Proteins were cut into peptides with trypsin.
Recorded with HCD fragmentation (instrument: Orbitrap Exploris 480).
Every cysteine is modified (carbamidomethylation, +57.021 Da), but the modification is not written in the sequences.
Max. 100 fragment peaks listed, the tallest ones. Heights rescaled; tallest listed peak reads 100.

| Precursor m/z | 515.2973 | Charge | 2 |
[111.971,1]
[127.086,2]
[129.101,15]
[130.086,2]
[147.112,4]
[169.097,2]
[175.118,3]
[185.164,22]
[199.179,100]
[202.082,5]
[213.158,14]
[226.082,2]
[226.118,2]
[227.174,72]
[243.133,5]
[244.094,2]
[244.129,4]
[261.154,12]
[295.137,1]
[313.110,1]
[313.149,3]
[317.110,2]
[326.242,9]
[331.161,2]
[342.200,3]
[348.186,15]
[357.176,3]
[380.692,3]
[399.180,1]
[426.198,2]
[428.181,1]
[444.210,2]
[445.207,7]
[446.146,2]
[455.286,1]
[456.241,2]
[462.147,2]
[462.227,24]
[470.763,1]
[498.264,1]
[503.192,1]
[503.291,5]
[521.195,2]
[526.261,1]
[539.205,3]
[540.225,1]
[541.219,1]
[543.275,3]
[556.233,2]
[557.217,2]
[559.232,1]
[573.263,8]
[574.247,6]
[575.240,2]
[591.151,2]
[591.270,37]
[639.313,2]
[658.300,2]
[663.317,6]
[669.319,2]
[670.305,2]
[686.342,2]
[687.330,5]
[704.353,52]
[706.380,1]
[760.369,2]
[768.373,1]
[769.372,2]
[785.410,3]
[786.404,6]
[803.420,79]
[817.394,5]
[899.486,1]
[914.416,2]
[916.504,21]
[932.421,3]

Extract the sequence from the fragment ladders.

Charge 2+ and m/z 515.2973 put the neutral mass of the precursor at 1028.580 Da.

Beginning at water plus a proton (19.018), read the y ions from the C-terminus:
y1 147.112: +128.094 = K
y2 261.154: +114.042 = N
y3 348.186: +87.032 = S
y4 462.227: +114.041 = N
y5 591.270: +129.043 = E
y6 704.353: +113.083 = L/I
y7 803.420: +99.067 = V
y8 916.504: +113.084 = L/I
Gap from the last y ion to MH+: 113.08 = L/I

With a proton (1.007) as the starting point, the b ladder from the N-terminus reads:
b2 227.174: +226.167 = perhaps L/I + L/I
b3 326.242: +99.068 = V

This spectrum was matched to ILVIENSNK, which has a computed mass of 1028.587 Da. The steps do not tell L from I, so the letters chosen there are not shown by the ladders.

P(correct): 0.99
Explained peaks: a_2 (199.18); y_7 (803.42); b_2 (227.17); y_6 (704.35); y_5 (591.27); y_4 (462.23); int(LV-CO) (185.16); y_8 (916.50); y_1-H2O (129.10); y_3 (348.19); int(LV) (213.16); y_2 (261.15); b_3 (326.24); y_5-H2O (573.26); y_5-NH3 (574.25); int(IE) (243.13); int(NS) (202.08); y_6-NH3 (687.33); y_1 (147.11); y_2-NH3 (244.13); y_7-H2O (785.41); int(VIE) (342.20); int(IEN) (357.18); int(VIEN) (456.24); int(IENS) (444.21); int(EN-H2O) (226.08); y_1-NH3 (130.09); y_3-NH3 (331.16); int(EN) (244.09); y_6-H2O (686.34); y_8-NH3 (899.49); int(LVIE) (455.29)